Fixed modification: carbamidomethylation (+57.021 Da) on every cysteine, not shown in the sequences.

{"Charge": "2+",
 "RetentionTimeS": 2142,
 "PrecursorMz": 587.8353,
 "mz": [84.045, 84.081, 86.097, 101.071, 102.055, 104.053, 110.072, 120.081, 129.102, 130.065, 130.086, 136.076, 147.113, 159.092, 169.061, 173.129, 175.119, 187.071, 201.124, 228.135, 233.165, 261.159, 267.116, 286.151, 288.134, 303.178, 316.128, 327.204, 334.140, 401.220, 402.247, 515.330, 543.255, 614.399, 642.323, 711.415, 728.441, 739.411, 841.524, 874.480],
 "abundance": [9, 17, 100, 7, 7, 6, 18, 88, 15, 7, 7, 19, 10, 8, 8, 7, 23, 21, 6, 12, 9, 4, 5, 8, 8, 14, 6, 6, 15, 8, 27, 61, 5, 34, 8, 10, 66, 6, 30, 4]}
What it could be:
1. EGFLNVLVQR 0.99
Modifications: none
Monoisotopic mass: 1173.6506 Da
Matched intensity: 79%
Cleavages seen: 8 of 9
From protein: Large ribosomal subunit protein uL30 (M513_05122, A0A085N0N0)
Neutral mass: 1173.656 Da
Peak annotations:
175.119  y1
303.178  y2
402.247  y3
515.330  y4
614.399  y5
728.441  y6
841.524  y7
187.071  b2
334.140  b3
286.151  y2-17
711.415  y6-17
169.061  b2-18
316.128  b3-18
543.255  b5-18
642.323  b6-18
102.055  a1
228.135  int(LN)
233.165  int(FL-28)
261.159  int(FL)
327.204  int(LNV)
84.045  immonium E-18
86.097  immonium L/I
101.071  immonium Q
120.081  immonium F

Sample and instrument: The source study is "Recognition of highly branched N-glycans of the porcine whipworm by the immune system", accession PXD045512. The specimen is from Trichuris suis. Digestion enzyme: trypsin. The measurements were made on Q Exactive.